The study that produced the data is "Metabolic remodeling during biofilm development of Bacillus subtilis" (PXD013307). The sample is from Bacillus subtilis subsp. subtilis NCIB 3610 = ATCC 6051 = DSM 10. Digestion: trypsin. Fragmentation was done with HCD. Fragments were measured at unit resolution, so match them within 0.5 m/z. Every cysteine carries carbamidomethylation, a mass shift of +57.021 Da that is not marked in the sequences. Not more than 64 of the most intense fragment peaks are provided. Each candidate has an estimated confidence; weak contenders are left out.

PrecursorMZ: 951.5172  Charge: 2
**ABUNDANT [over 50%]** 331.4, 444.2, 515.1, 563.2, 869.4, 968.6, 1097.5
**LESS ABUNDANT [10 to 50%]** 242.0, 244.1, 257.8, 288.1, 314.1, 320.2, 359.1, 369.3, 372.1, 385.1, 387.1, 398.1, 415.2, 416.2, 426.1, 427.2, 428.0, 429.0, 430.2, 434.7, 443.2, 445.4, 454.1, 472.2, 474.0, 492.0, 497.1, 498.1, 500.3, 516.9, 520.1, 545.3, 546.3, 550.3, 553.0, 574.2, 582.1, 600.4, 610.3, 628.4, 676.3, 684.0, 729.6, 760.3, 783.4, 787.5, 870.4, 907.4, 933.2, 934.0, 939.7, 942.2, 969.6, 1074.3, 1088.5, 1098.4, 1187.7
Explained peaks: y4 at 444.2 | y5 +A at 515.1 | y6 +I at 628.4 | y9 +GAI at 869.4 | y10 +V at 968.6 | y11 +E at 1097.5 | b3 +GFD at 320.2 | b5 +GD at 492.0 | b6 +A at 563.2 | b7 +L at 676.3 | y2-H2O at 242.0 | y3-NH3 at 314.1 | y6-H2O at 610.3 | b4-H2O at 359.1 | b5-H2O at 474.0 | y9+i at 870.4 | y10+i at 969.6 | y11+i at 1098.4
Ranked matches:
1. GFDGDALEEVGAIIALALK (99%)
Bonds covered: 10 of 18
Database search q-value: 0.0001
Taxon: Bacillus subtilis
Precursor neutral mass: 1901.020 Da
Order not shown by the fragments: G1-D3, G4-D5, G11-I13, L16-K19